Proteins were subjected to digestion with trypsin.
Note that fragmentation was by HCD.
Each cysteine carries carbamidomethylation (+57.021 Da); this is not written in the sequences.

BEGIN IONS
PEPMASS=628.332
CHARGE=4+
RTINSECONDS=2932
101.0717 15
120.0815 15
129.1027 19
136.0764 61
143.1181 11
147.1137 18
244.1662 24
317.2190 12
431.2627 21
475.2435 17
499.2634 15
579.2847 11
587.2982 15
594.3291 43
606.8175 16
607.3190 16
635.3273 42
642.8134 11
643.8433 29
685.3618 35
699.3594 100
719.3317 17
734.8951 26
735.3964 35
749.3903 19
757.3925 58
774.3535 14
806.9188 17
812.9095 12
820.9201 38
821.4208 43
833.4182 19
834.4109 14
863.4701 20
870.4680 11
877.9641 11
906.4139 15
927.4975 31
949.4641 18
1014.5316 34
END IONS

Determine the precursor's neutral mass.
2509.299 Da. Working: subtract the proton mass 1.00728 from the m/z, then multiply by 4.

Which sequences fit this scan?
IGGRDQGRPFQGQVSGLYYNGLK
Probability: 99%

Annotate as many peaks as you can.
immonium Q = 101.0717; immonium F = 120.0815; y1-18 = 129.1027; immonium Y = 136.0764; a2 = 143.1181; y1 = 147.1137; y3 = 317.2190; y4 = 431.2627; b5 = 499.2634; y5 = 594.3291; b11^2 = 606.8175; b11^2 13C = 607.3190; b12^2 = 635.3273; b13^2 = 699.3594; y6 = 757.3925; b16^2 = 820.9201; b16^2 13C = 821.4208; y7 = 870.4680; y8 = 927.4975; y9 = 1014.5316